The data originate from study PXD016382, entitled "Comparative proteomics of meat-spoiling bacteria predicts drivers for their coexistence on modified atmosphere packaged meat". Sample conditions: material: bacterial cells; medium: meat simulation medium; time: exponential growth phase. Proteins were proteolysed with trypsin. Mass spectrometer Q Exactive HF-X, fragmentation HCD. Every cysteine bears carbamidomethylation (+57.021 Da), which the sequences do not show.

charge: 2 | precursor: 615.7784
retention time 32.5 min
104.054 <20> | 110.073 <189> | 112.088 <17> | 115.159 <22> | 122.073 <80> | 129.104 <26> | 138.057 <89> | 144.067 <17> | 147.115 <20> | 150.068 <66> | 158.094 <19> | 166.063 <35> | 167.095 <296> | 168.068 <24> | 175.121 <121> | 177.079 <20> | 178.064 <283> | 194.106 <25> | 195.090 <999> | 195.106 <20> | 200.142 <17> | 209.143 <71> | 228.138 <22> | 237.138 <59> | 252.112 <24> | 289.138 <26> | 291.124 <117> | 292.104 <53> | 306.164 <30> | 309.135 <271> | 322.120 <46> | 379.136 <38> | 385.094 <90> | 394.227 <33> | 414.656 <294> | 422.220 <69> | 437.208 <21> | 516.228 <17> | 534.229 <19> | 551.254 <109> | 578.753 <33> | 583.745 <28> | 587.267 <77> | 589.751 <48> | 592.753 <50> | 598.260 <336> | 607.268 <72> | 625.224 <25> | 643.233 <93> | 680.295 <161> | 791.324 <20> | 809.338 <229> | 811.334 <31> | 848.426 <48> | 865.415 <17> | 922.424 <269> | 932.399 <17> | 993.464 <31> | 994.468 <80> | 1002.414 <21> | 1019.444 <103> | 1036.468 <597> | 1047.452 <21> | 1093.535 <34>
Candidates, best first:
1. GHNLEENMMR | almost certain
Formula: C48H79N17O17S2
Theoretical neutral mass: 1229.5281 Da
Mass error: +11.5 ppm
Share of listed intensity explained: 63%
Bonds covered: 8 of 9
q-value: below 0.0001
Neutral mass: 1229.542 Da
Residues the ladder does not order: E6-N7
Peak labels: y1 (175.121); y2 (306.164); y3 (437.208); y5 (680.295); y6 (809.338); y7 (922.424); y8 (1036.468); y9++ (587.267); b2 (195.090); b3 (309.135); b4 (422.220); y1-NH3 (158.094); y2-NH3 (289.138); y6-H2O (791.324); y8-NH3 (1019.444); y9-NH3++ (578.753); b2-H2O (177.079); b3-H2O (291.124); b3-NH3 (292.104); a2 (167.095); a4 (394.227); p-NH3++ (607.268); internal NL-CO (200.142); internal NL (228.138); internal HN (252.112); imm M (104.054); imm H (110.073); imm R-NH3 (112.088)